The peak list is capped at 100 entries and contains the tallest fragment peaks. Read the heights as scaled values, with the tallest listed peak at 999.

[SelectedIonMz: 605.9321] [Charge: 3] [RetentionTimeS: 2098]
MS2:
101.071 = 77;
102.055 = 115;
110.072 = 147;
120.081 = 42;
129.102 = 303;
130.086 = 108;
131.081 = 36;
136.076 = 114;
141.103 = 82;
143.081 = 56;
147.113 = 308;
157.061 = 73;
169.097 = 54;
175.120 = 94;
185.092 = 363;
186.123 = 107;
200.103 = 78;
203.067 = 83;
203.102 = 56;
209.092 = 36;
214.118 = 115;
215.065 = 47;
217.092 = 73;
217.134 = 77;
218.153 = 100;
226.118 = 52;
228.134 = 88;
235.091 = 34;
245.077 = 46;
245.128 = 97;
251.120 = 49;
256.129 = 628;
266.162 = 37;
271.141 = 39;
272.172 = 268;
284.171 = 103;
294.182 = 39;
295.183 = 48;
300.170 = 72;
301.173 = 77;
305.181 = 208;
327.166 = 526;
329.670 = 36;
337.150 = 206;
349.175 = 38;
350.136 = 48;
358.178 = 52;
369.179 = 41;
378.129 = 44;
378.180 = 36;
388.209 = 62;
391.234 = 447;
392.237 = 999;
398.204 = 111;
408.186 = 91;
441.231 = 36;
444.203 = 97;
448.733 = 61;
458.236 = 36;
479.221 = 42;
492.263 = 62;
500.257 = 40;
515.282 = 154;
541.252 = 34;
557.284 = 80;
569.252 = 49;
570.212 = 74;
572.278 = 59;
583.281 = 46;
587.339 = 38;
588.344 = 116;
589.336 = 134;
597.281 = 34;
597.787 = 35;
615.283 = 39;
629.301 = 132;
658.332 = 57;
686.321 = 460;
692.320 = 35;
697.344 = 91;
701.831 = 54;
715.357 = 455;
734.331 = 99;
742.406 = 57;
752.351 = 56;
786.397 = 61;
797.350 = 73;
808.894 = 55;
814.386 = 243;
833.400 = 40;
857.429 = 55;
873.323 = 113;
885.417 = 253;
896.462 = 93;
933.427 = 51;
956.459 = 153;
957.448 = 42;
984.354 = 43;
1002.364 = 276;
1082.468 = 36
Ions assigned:
* 147.113 = y1
* 284.171 = y2
* 444.203 = y3
* 557.284 = y4
* 658.332 = y5
* 329.670 = y5^2+
* 715.357 = y6
* 358.178 = y6^2+
* 692.320 = y12^2+
* 203.067 = b2
* 570.212 = b5
* 873.323 = b8
* 1002.364 = b9
* 129.102 = y1-18
* 130.086 = y1-17
* 266.162 = y2-18
* 697.344 = y6-18
* 349.175 = y6-18^2+
* 615.283 = y11-17^2+
* 984.354 = b9-18
* 102.055 = Imm-E
* 110.072 = Imm-H
Peptide call: SDTEHSTN[Deamidated]EVGTLC[Carbamidomethyl]HK, 0.95
Modifications: deamidation on N8 and carbamidomethylation on C14
Precursor error: +0.2 ppm
Explained intensity: 23%
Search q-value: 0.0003
Protein's organism: Homo sapiens
Neutral mass: 1814.774 Da

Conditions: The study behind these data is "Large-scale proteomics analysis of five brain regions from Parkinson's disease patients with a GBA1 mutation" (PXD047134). The sample was obtained from Homo sapiens. Experimental condition: material: brain tissue; clinical group: idiopathic Parkinson's disease. Protein cleavage by trypsin. Instrument: Q Exactive HF, HCD.